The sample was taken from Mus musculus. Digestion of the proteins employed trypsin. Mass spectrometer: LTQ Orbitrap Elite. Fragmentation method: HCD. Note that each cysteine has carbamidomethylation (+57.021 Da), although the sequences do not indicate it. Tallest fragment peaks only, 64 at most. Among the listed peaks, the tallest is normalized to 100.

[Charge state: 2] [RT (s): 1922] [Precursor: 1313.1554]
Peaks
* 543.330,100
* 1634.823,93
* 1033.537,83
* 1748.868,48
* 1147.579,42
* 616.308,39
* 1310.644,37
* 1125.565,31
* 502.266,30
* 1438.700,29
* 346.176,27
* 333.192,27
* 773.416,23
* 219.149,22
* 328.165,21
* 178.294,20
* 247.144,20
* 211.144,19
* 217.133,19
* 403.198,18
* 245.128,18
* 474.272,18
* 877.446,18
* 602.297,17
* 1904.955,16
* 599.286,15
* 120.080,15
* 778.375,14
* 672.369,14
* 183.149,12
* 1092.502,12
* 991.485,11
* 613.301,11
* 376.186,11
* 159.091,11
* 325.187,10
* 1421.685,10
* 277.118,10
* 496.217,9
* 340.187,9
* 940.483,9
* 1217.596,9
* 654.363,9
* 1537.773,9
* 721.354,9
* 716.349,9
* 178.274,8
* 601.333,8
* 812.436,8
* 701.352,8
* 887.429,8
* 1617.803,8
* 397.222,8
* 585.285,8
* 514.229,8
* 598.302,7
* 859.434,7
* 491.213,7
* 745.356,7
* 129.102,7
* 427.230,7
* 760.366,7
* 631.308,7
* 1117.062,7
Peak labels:
333.192 y2+
543.330 y4+
672.369 y5+
773.416 y6+
1033.537 y8+
1147.579 y9+
1310.644 y10+
1438.700 y11+
1537.773 y12+
1634.823 y13+
1748.868 y14+
1904.955 y16+
1125.565 y19++
247.144 b2+
376.186 b3+
721.354 b6+
778.375 b7+
877.446 b8+
991.485 b9+
129.102 y1-H2O+
654.363 y5-H2O+
1421.685 y11-NH3+
1617.803 y13-NH3+
1117.062 y19-NH3++
602.297 b5-H2O+
760.366 b7-H2O+
859.434 b8-H2O+
219.149 a2+
183.149 int. PL-CO
211.144 int. PL
217.133 int. PF-CO
245.128 int. PF
277.118 int. FE
325.187 int. PVQ
328.165 int. PFT-H2O
340.187 int. EPL
346.176 int. PFT
397.222 int. PLW
403.198 int. PFTG
491.213 int. PYTE
502.266 int. PFTGV
616.308 int. PFTGVN
701.352 int. PYTEPL
120.080 imm(F)
159.091 imm(W)
Possible identities: {"VFEPFTGVNPVQYNPYTEPLWK": "99%"}
Matched intensity: 84%
Protein: Cytoplasmic dynein 2 heavy chain 1 (Dync2h1, Q45VK7)
Position in protein: 361-382
Taxon: Mus musculus
Order not shown by the fragments: V1-F2, P4-T6, P15-Y16, P19-L20, W21-K22